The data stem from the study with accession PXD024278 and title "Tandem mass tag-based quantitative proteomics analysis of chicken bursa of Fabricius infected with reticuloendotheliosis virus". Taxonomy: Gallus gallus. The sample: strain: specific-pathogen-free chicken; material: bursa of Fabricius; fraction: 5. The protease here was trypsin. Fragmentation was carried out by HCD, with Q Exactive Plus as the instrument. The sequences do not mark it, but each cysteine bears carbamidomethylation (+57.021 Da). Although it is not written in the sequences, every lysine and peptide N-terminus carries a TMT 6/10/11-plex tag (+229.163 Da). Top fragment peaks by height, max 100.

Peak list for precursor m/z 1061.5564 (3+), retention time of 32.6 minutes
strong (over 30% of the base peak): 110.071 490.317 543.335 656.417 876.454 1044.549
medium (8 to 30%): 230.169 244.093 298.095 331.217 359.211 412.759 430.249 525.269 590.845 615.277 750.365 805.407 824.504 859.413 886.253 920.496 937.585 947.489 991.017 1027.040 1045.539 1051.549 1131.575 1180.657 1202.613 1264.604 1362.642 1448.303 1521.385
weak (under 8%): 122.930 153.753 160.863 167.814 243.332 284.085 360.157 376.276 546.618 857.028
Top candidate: EALLPALQDVSVAFHCASPAPSSDNK (0.99)
Mods: only the fixed ones
Elemental formula: C134[13C]8H226N34[15N]2O44S
Matched intensity: 74%
Bond coverage: 17 of 25
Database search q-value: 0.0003
Protein's organism: Gallus gallus
Measured neutral mass: 3181.647 Da
Order not fixed by the main ion series: P5-A6, Q8-D9, V10-V12, A13-F14, P21-D24
Fragment assignments: imm. H 110.071 | intact tag 230.169 | int(QD) 244.093 | int(HC) 298.095 | a1 331.217 | b1 359.211 | y1 376.276 | b2 430.249 | y2 490.317 | b3 543.335 | b4 656.417 | y12 2+ 750.365 | b6 824.504 | y14 2+ 859.413 | y6 876.454 | b7 937.585 | y7 947.489 | b16 2+ 991.017 | y8 1044.549 | y9 1131.575 | b9 1180.657 | y10 1202.613 | y11 1362.642